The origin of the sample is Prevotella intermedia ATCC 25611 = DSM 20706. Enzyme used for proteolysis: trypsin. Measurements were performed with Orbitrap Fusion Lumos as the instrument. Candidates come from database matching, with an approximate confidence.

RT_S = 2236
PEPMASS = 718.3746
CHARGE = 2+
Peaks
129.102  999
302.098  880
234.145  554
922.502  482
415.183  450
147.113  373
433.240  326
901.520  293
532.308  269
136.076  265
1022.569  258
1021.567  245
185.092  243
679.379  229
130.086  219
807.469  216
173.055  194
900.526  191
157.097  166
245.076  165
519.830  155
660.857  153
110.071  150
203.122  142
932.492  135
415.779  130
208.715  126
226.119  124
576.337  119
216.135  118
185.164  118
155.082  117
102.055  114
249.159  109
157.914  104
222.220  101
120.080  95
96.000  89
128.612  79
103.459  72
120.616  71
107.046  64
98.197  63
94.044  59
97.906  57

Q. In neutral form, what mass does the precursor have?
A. 1434.735 Da. Working: subtract the proton mass 1.00728 from the m/z, then multiply by 2.

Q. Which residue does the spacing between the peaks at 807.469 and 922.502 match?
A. Spacing 115.033 -> aspartate (D), residue mass 115.027.

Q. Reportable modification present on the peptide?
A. Yep: deamidation on N1.

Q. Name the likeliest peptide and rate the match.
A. N[Deamidated]GELVDKFVGAASK
Posterior probability: 99%
Next best: none

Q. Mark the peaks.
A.
129.102,y1-H2O
302.098,b3
234.145,y2
922.502,y9
415.183,b4
147.113,y1
433.240,y5
532.308,y6
1022.569,y10 M+1
1021.567,y10
679.379,y7
130.086,y1-NH3
807.469,y8
173.055,b2
157.097,int(VG)
660.857,y13 2+
216.135,y2-H2O
102.055,E immonium
120.080,F immonium

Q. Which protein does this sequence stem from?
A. Thioredoxin (trxA, A0A0H5B082), residues 80 to 93.

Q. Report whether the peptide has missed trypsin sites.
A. Missed cleavages: 1; C-terminal to K7.

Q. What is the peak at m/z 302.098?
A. For m/z 302.098, the assignment is b3: the first 3 residues (NGE), charge 1+.

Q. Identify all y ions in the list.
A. y1, y2, y5, y6, y7, y8, y9, y10 and y13.